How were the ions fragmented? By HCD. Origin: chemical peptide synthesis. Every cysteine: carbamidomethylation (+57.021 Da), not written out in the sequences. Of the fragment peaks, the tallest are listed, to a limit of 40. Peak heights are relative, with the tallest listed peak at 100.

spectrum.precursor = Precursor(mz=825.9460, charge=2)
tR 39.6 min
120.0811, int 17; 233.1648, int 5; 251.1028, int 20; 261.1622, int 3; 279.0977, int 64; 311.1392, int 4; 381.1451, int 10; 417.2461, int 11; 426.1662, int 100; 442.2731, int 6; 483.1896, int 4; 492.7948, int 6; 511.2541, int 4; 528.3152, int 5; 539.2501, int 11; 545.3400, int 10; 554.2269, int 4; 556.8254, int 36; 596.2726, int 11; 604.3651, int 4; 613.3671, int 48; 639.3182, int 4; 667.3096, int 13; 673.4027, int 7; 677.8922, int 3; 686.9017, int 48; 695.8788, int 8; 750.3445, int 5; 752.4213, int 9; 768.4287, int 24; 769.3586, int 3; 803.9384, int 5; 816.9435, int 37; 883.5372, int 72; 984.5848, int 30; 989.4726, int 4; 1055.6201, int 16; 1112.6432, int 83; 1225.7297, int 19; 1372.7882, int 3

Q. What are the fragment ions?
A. 426.1662 [b3], 1112.6432 [y10], 883.5372 [y7], 279.0977 [b2], 613.3671 [y11(2+)], 686.9017 [y12(2+)], 816.9435 [precursor-18(2+)], 556.8254 [y10(2+)], 984.5848 [y8], 768.4287 [y13(2+)], 251.1028 [a2], 1225.7297 [y11], 120.0811 [immonium F], 1055.6201 [y9], 667.3096 [b6], 539.2501 [b4], 596.2726 [b5], 417.2461 [y3], 545.3400 [y4], 752.4213 [b13(2+)], 695.8788 [b12(2+)], 673.4027 [y5], 442.2731 [y7(2+)], 492.7948 [y8(2+)], 233.1648 [int. FI-28], 528.3152 [y9(2+)], 750.3445 [b7-18], 311.1392 [int. YF], 604.3651 [y11-18(2+)], 639.3182 [a6], 511.2541 [a4], 1372.7882 [y12], 261.1622 [int. FI], 677.8922 [y12-18(2+)]

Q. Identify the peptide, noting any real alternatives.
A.
* DYFIGATPLQKRLE (prob. 99%)

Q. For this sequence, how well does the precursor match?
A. Calculated m/z 825.9461 implies an error of -0.2 ppm.

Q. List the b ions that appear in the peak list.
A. b2, b3, b4, b5, b6, b12 and b13.